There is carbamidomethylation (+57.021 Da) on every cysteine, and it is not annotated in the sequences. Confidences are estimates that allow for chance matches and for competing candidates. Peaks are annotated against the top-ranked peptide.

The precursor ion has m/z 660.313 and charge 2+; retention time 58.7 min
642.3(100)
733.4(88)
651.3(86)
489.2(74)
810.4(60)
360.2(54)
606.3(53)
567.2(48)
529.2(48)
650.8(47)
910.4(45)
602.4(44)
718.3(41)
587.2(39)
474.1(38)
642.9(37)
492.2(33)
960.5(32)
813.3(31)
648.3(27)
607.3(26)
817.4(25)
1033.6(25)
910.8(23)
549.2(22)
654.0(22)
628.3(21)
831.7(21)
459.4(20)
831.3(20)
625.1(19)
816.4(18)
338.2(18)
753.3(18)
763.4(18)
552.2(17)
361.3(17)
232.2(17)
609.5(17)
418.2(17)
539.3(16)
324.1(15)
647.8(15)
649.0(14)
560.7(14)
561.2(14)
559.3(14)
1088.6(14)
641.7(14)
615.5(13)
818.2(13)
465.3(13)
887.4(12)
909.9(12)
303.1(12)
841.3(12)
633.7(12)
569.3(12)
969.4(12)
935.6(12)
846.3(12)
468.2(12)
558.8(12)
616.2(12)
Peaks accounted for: 232.2 y_2, 360.2 y_3, 361.3 y_3 isotope, 474.1 b_4, 489.2 y_4, 559.3 a_5, 569.3 b_5-18, 587.2 b_5, 602.4 y_5, 651.3 p-18^2, 718.3 b_6, 733.4 y_6, 831.3 b_7, 960.5 b_8, 1088.6 b_9
Top hit: DTQEIMLEQGR - very strong, 99%
PTMs: none
Calculated mass: 1318.6187 Da
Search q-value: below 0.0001
Neutral mass: 1318.611 Da

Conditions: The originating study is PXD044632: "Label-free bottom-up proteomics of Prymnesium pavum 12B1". The sample derives from Prymnesium parvum. Recorded for this sample: strain: 12B1; material: lyophilized cell pellet; extract: tryptic peptides (urea/SDS lysate). Protease: trypsin. MS2 spectra: CID, acquired on Orbitrap Fusion. Expect fragment mass errors of up to 0.5 m/z.